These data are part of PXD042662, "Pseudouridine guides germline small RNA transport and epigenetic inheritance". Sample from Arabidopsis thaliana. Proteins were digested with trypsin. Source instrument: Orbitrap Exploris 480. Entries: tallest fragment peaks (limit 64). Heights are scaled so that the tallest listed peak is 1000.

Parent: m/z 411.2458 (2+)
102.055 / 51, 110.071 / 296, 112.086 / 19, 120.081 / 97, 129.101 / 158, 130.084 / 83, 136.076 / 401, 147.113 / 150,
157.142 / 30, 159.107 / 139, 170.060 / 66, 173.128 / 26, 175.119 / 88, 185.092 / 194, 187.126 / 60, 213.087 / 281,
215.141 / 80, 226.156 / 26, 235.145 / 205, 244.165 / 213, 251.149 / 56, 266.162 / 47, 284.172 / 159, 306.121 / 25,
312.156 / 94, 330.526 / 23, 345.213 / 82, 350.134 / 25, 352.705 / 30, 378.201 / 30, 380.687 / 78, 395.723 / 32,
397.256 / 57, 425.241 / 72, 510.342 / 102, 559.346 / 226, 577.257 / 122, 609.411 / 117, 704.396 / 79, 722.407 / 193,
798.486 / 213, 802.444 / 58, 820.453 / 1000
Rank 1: (+26)-ADVLLHK 85%
Modified residues: an acetaldehyde adduct on the N-terminus | Backbone bonds with an ion: 5 of 6 | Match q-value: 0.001 | Observed mass: 820.477 Da | Order not fixed by the main ion series: A1-D2
Peaks accounted for:
Imm-H 110.07
y(1)-18 129.10
y(1) 147.11
a(2) 185.09
b(2) 213.09
y(2)-18 266.16
y(2) 284.17
b(3) 312.16
y(3) 397.26
b(4) 425.24
y(4) 510.34
y(5) 609.41